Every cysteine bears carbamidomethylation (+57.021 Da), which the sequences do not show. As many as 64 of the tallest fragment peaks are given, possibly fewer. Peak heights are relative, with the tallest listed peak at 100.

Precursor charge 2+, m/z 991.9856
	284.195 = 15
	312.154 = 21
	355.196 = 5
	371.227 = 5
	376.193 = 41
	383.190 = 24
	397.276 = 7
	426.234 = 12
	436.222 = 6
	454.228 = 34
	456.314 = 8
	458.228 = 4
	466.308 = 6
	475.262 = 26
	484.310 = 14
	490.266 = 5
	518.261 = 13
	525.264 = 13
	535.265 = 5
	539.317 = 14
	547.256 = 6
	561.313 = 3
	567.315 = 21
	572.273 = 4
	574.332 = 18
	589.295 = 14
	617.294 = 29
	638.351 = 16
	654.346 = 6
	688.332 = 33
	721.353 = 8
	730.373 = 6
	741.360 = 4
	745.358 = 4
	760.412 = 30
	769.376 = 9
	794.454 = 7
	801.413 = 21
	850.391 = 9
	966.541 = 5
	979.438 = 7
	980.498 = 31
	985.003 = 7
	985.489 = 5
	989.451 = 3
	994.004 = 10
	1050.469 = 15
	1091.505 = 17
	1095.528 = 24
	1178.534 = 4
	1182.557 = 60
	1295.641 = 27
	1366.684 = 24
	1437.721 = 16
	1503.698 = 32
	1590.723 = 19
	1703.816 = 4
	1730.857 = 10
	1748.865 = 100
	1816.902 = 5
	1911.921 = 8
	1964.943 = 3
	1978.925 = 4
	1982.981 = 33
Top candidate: AYPDVAALSDGYWVVSNR (confidence 0.99)
Elemental formula: C90H131N23O28 | Calculated monoisotopic mass: 1981.9534 Da | Error: +1.6 ppm | Share of listed intensity explained: 61% | Organism: Homo sapiens | Precursor neutral mass: 1981.957 Da | Stretches of unproven order: P3-V5, G11-Y12, S16-R18
Identified fragments: 1748.87 y(16), 1182.56 y(10), 376.19 y(3), 454.23 int PDVAA, 688.33 b(7), 980.50 y(8), 760.41 y(6), 617.29 b(6), 1295.64 y(11), 475.26 y(4), 383.19 int PDVA, 1366.68 y(12), 1095.53 y(9), 567.32 int PDVAAL, 312.15 int PDV, 801.41 b(8), 574.33 y(5), 1437.72 y(13), 589.30 a(6), 1730.86 y(16)-H2O, 1911.92 y(17)

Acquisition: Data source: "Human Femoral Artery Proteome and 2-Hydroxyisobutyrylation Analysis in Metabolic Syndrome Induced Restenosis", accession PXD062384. The material is from Homo sapiens. The proteins had been digested by trypsin. Acquisition was done on timsTOF Pro. Processing: isotope clusters collapsed and converted to charge 1; other peaks left as measured.